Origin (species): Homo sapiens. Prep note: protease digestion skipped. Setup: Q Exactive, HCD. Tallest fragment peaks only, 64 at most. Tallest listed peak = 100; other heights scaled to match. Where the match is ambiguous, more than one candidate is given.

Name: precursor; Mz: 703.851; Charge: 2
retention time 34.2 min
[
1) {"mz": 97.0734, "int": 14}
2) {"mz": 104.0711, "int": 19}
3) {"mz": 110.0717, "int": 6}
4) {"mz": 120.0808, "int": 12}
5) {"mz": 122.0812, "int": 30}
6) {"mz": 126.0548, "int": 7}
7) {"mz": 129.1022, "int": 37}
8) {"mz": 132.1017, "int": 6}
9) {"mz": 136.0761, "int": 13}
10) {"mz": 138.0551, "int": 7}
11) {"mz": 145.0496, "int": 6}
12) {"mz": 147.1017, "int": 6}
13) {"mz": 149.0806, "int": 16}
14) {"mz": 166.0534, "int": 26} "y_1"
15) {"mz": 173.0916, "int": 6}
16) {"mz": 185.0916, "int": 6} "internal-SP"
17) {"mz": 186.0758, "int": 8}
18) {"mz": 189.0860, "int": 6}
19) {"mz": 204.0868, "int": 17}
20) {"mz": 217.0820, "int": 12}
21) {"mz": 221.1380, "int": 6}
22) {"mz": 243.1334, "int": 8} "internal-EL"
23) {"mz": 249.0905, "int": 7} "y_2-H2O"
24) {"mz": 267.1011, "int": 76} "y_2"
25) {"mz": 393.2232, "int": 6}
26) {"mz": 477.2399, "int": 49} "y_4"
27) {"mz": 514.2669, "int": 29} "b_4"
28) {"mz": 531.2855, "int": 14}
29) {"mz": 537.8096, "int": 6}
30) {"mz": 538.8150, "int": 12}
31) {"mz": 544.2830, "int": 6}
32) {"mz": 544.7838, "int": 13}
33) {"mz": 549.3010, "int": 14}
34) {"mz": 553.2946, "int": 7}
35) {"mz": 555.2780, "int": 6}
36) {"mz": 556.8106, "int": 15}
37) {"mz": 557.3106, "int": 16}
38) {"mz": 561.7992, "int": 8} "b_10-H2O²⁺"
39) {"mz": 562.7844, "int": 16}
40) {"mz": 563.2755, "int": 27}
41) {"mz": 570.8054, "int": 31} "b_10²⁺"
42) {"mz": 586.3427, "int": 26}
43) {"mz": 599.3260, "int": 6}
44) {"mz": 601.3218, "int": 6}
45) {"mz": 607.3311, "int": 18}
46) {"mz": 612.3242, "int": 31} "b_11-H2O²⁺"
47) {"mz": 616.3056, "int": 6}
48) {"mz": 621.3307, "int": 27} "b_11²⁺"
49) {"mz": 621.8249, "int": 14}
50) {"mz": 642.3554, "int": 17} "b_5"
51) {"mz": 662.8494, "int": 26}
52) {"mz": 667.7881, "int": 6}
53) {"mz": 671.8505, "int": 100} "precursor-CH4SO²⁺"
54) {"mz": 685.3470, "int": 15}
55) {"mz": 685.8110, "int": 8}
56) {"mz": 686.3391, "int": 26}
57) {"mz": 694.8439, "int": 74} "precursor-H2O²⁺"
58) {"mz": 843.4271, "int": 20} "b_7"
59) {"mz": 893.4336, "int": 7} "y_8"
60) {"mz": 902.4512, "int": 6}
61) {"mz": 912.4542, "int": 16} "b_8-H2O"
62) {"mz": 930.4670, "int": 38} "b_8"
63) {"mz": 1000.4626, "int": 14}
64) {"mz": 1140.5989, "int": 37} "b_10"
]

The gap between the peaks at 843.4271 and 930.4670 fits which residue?
The spacing of 87.0399 matches serine (S), whose residue mass is 87.0320.

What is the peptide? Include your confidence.
RELDKSNSPLTM(ox)
Estimated probability: 99%

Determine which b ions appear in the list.
b4, b5, b7, b8, b10 and b11.

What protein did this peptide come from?
DNA-directed RNA polymerase III subunit RPC1 (POLR3A, O14802), residues 769 to 780.